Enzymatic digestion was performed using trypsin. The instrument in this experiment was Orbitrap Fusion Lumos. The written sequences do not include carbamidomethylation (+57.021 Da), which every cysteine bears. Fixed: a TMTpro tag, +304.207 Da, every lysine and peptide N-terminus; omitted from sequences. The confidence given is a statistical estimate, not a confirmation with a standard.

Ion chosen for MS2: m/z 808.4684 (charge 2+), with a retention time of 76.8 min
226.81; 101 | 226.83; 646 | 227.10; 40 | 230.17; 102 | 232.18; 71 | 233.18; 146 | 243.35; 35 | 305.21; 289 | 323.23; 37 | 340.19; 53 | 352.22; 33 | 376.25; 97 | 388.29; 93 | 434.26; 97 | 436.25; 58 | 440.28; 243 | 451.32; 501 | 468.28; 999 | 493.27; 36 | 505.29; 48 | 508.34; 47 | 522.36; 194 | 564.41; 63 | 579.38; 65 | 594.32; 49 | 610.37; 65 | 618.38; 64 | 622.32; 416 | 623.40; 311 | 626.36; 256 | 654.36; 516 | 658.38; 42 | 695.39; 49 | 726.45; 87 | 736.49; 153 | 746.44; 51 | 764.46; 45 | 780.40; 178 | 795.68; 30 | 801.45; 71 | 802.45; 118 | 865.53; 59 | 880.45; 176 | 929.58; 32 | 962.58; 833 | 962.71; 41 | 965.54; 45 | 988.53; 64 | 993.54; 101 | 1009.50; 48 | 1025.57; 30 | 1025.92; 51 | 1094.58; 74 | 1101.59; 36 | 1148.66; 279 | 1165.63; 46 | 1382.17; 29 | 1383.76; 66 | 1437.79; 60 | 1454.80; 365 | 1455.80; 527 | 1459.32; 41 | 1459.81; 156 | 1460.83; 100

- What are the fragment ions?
  y1 +K 451.32
y2 +A 522.36
y3 +T 623.40
y4 +L 736.49
y5 +E 865.53
y6 +P 962.58
y7 +W 1148.66
b1 +Y 468.28
b2 +W 654.36
b4 +PE 880.45
b5 +L 993.54
b6 +T 1094.58
b7 +A 1165.63
a1 440.28
a2 626.36
a5 965.54
int. PE 227.10
int. PEL 340.19
tag ion 305.21

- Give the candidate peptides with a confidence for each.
  YWPELTAK
Reliability: almost certain, 99%

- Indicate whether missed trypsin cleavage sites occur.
  No missed sites.

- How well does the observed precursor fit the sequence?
  By calculation the m/z is 808.4706, which means an error of -2.7 ppm.

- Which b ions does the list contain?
  b1, b2, b4, b5, b6 and b7.

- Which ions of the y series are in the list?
  y1, y2, y3, y4, y5, y6 and y7.